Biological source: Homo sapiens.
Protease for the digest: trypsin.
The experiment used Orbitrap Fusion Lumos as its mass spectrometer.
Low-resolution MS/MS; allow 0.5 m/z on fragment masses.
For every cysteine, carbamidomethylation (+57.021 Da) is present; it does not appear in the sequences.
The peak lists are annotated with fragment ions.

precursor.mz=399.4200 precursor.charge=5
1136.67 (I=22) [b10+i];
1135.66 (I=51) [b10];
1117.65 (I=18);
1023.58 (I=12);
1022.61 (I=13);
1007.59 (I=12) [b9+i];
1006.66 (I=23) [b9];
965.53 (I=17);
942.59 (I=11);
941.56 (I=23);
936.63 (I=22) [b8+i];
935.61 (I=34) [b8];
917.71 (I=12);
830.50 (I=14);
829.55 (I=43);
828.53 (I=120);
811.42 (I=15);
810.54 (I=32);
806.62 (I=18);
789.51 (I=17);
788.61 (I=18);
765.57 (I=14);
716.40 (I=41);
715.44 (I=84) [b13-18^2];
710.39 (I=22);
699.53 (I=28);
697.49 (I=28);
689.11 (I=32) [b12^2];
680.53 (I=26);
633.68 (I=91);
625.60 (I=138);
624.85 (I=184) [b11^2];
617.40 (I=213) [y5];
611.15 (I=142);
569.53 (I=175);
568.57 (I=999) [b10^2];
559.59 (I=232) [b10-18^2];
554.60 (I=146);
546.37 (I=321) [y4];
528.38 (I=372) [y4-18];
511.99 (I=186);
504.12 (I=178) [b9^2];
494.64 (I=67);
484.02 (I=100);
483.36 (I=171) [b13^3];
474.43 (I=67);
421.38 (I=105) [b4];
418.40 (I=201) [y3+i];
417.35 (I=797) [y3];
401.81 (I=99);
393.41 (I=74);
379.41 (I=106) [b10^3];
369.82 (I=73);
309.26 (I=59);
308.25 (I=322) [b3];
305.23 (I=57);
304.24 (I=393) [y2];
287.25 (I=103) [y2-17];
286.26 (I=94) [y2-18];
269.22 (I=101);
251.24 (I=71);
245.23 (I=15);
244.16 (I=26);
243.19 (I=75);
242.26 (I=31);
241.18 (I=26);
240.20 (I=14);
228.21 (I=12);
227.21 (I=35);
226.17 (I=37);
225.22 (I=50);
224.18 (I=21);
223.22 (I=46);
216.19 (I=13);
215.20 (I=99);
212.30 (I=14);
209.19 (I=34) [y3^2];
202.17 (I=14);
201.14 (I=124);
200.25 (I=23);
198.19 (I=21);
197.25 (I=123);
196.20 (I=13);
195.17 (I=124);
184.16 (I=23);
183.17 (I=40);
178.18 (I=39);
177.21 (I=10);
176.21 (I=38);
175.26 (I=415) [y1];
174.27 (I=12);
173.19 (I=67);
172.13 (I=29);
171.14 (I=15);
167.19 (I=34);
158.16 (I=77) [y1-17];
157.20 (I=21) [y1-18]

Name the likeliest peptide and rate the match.
LGHLKKEEAEIQAELER, probability 99%

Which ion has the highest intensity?
m/z 568.57: b10^2, the first 10 residues (LGHLKKEEAE), charge 2+.

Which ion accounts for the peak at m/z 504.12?
For m/z 504.12, the assignment is b9^2: the first 9 residues (LGHLKKEEA), charge 2+.